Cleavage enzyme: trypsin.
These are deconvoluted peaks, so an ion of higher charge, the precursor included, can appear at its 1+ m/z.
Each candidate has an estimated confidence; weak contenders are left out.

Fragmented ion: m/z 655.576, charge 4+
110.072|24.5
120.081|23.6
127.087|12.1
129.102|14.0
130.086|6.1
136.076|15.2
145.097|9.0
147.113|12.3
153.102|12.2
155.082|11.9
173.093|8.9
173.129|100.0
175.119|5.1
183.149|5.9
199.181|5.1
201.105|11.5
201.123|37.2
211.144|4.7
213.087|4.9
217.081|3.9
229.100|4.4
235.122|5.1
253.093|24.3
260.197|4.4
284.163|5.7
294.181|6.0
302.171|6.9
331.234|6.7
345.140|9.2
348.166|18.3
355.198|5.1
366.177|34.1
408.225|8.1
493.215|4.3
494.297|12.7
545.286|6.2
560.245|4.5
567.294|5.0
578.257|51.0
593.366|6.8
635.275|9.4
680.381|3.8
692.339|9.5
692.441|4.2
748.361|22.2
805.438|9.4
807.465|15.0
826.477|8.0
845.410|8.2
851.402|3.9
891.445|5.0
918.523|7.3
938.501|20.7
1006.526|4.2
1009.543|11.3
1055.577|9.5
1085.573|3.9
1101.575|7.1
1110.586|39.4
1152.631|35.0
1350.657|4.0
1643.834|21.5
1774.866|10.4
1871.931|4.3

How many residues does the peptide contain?
Number of residues: 22.

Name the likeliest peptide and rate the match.
#1 HDIPDIGPMSEQFPHLIFHNFK (confident, 99%)

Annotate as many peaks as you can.
578.26 → b5
1152.63 → y9
366.18 → b3
110.07 → Imm-H
253.09 → b2
120.08 → Imm-F
748.36 → b7
1643.83 → y13
348.17 → b3-H2O
129.10 → y1-H2O
147.11 → y1
127.09 → internal GP-CO
155.08 → internal GP
201.11 → internal PM-CO
1774.87 → y14
1055.58 → y8
805.44 → y6
345.14 → internal SEQ
845.41 → b8
408.23 → y3
918.52 → y7
545.29 → y4
130.09 → y1-NH3
294.18 → y2
183.15 → internal IP-CO
213.09 → internal PD
211.14 → internal IP
560.25 → b5-H2O
229.10 → internal PM
1871.93 → y15
217.08 → internal SE

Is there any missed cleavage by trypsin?
Zero missed sites.